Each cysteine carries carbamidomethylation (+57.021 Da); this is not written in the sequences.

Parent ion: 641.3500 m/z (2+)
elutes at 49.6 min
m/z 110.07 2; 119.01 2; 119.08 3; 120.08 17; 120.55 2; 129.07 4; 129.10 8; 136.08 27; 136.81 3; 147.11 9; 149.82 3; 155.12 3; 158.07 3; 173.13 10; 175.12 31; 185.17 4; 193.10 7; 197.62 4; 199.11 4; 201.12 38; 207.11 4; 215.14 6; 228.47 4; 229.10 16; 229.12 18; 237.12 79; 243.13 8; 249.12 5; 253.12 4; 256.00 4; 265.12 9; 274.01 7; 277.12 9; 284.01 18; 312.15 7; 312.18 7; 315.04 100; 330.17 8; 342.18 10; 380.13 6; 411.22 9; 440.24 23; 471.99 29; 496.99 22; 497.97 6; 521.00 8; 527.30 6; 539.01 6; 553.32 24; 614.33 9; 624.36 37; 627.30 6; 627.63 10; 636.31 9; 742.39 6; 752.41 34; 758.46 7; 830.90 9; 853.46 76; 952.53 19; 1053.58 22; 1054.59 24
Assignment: DITVTQALQHR, 0.99
Mods: none
Formula: C54H92N18O18
Monoisotopic mass: 1280.6837 Da
Mass error: +1.4 ppm
Intensity explained: 42%
Bond coverage: 9 of 10
Residues whose order the peaks leave open: D1-I2
Peaks accounted for: immonium H 110.07; y1 175.12; a2 201.12; b2 229.12; b3-18 312.15; y2 312.18; b3 330.17; b4-18 411.22; y3 440.24; y9^2+ 527.30; y4 553.32; y5 624.36; y6 752.41; y7 853.46; y8 952.53; y9 1053.58; y9 13C 1054.59

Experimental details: Origin (species): Homo sapiens. Fragmentation type: HCD.